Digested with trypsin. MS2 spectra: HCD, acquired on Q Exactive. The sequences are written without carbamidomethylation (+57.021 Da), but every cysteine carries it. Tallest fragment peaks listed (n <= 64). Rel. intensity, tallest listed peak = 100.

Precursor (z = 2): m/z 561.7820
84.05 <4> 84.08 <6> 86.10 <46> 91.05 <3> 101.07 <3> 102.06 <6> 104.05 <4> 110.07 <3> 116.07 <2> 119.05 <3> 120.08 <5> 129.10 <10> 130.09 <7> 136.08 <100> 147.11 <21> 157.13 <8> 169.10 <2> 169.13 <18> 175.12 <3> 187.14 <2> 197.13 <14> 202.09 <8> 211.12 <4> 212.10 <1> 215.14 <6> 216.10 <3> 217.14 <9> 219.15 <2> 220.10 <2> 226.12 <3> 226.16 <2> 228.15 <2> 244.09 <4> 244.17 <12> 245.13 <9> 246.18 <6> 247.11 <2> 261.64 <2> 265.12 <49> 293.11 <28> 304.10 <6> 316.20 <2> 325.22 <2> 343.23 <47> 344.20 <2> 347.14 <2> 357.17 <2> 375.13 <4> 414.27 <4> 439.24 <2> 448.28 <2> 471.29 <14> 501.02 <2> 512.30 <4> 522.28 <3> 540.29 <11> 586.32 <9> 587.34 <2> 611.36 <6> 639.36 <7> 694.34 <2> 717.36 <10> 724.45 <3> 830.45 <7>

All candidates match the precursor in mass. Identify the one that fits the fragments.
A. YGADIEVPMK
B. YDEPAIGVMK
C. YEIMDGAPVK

C, namely YEIMDGAPVK. b and y ions with a match: 1 for A, 1 for B and 9 for C.

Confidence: secure
What each peak is: 136.08 = Imm-Y | 265.12 = a2+ | 343.23 = y3+ | 86.10 = Imm-L/I | 293.11 = b2+ | 147.11 = y1+ | 169.13 = int PV-CO | 471.29 = y5+ | 197.13 = int PV | 129.10 = y1-H2O+ | 717.36 = y7+ | 586.32 = y6+ | 830.45 = y8+ | 130.09 = y1-NH3+ | 102.06 = Imm-E | 304.10 = int MDG | 84.08 = Imm-K-NH3 | 246.18 = y2+ | 104.05 = Imm-M | 414.27 = y4+ | 84.05 = Imm-E-H2O | 244.09 = int DGA | 375.13 = int MDGA | 226.12 = int GAP | 325.22 = y3-H2O+ | 169.10 = int AP